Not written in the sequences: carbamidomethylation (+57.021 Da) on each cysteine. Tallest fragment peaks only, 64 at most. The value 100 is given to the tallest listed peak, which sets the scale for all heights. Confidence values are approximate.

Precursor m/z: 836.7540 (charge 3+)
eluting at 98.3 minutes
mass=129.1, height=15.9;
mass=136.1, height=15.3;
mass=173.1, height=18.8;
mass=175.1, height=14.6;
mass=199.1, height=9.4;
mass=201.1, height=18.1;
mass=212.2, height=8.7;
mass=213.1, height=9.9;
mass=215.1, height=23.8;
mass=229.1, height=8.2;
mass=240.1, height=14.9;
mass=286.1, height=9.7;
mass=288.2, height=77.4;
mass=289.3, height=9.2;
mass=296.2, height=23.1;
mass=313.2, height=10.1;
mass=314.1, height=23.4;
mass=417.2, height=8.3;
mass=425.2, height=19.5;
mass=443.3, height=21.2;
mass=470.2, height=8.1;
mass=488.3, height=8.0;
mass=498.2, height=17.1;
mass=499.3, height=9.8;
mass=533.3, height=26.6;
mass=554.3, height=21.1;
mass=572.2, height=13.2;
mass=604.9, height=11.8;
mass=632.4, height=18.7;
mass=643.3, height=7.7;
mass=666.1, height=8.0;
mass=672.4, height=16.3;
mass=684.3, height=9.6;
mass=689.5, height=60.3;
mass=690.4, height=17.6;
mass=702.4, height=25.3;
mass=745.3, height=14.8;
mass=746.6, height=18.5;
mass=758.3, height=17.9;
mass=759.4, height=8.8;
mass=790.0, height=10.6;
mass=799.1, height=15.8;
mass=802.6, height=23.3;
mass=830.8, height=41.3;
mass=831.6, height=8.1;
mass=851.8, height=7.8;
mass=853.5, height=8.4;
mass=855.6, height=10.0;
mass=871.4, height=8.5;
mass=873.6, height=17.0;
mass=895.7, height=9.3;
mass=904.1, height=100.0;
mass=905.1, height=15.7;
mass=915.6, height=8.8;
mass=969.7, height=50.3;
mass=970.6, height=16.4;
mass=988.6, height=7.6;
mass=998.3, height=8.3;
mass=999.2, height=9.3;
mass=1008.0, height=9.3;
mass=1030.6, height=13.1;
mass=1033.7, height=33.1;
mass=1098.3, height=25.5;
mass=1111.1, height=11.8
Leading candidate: [+42.0106]-ATVEKMPMLQEGYDKLTQDLR
How sure: almost certain
Chemical formula: C108H178N28O36S2 | Calculated mass: 2507.2400 Da | Precursor error: +0.1 ppm | Share of listed intensity explained: 57% | Bonds covered: 14 of 20 | Observed mass: 2507.240 Da
Marked peaks: 136.1 imm(Y), 175.1 y1, 215.1 b2, 288.2 y2, 296.2 b3-H2O, 314.1 b3, 443.3 b4, 554.3 b5-NH3, 604.9 y10 2+, 632.4 y5, 684.3 b6-H2O, 689.5 y17 3+, 702.4 b6, 745.3 y6, 790.0 y13 2+, 830.8 parent-H2O 3+, 855.6 y14 2+, 873.6 y7, 904.1 y15 2+, 969.7 y16 2+, 988.6 y8, 1033.7 y17 2+, 1098.3 y18 2+, 1111.1 b19 2+

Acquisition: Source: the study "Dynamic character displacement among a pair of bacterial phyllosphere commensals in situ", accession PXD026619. The study covers Rhizobium sp. Leaf68 and Sphingomonas sp. Leaf257. Cleavage enzyme: trypsin. For these measurements the instrument was Orbitrap Fusion and fragmentation was done by HCD. Fragments were measured at unit resolution, so match them within 0.5 m/z.